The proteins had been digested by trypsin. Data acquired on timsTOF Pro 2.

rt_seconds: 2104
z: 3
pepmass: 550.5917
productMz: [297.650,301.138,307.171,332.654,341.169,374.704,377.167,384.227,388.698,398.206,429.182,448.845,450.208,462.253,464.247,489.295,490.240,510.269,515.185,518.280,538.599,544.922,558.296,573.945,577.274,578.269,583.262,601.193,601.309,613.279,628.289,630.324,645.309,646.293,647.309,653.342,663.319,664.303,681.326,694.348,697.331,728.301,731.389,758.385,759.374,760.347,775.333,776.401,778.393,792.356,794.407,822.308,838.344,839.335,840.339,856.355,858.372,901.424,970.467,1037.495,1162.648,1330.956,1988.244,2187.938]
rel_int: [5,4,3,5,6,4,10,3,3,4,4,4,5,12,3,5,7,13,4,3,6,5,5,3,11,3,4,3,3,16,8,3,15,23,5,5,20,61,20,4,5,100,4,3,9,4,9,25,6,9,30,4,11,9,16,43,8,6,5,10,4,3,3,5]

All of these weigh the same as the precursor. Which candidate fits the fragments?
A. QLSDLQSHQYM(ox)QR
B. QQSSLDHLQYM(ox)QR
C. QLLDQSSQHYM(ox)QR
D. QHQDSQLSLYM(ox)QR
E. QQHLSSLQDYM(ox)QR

Selected: E, QQHLSSLQDYM(ox)QR. How many b and y ions match? 3 for A, 4 for B, 3 for C, 3 for D and 10 for E.

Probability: 99%
Assignments: 297.650 (b5^2) | 332.654 (b6-NH3^2) | 341.169 (b6^2) | 388.698 (b7-H2O^2) | 450.208 (y3) | 490.240 (b4-NH3) | 544.922 (parent-NH3^3) | 577.274 (b5-NH3) | 613.279 (y4) | 663.319 (b6-H2O) | 664.303 (b6-NH3) | 681.326 (b6) | 697.331 (y11^2) | 728.301 (y5) | 776.401 (b7-H2O) | 792.356 (y6-CH4SO) | 794.407 (b7) | 838.344 (y6-H2O) | 839.335 (y6-NH3) | 856.355 (y6) | 1037.495 (b9)